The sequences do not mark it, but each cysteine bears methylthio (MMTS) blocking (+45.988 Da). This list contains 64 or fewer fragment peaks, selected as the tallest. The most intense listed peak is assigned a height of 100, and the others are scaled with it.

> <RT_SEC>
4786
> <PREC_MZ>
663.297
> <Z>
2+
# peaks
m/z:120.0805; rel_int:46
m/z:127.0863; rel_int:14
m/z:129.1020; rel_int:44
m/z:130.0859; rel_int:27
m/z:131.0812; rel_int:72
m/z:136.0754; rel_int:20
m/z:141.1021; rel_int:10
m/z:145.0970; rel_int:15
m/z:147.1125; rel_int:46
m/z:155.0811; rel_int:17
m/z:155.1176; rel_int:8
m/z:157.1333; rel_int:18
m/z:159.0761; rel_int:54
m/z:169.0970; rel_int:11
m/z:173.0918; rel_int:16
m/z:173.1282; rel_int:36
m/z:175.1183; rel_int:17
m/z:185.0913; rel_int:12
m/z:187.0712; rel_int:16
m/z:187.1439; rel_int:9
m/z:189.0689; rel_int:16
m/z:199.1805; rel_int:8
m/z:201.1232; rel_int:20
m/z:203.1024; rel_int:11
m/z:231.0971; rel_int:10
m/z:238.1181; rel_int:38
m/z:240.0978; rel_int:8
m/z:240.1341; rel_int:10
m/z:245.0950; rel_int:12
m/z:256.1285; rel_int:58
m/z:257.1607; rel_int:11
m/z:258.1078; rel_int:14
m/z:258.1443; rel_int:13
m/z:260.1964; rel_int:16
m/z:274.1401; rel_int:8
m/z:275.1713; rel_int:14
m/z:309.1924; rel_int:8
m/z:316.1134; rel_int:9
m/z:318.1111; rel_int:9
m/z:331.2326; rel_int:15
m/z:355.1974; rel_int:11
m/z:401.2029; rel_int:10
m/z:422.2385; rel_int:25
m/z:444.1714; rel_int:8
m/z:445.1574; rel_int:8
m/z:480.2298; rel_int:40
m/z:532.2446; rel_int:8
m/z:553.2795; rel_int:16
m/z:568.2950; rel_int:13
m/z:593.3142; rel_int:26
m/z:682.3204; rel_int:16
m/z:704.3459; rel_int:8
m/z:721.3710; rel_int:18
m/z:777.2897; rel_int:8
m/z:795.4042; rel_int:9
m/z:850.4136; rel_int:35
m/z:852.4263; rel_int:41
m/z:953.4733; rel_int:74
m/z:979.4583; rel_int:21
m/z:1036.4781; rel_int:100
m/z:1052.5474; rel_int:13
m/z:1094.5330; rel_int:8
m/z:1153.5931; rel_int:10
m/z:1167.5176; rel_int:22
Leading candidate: SAMGEEQICALK
Confidence in the match: 99%
Formula: C53H92N14O19S3
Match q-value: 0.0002
Observed mass: 1324.579 Da
Residues the ladder does not order: S1-A2
Ions assigned:
y1 147.1125
y2 260.1964
y3 331.2326
y4 480.2298
y5 593.3142
y6 721.3710
y7 850.4136
y8 979.4583
y9 1036.4781
y10 1167.5176
b2 159.0761
y1-H2O 129.1020
y1-NH3 130.0859
y6-NH3 704.3459
a2 131.0812
internal-GEE 316.1134
internal-MGE 318.1111
internal-GEEQ 444.1714

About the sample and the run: The origin of the sample is Marchantia polymorpha. Digestion of the proteins employed trypsin. The instrument in this experiment was Orbitrap Exploris 480; ions were fragmented by HCD.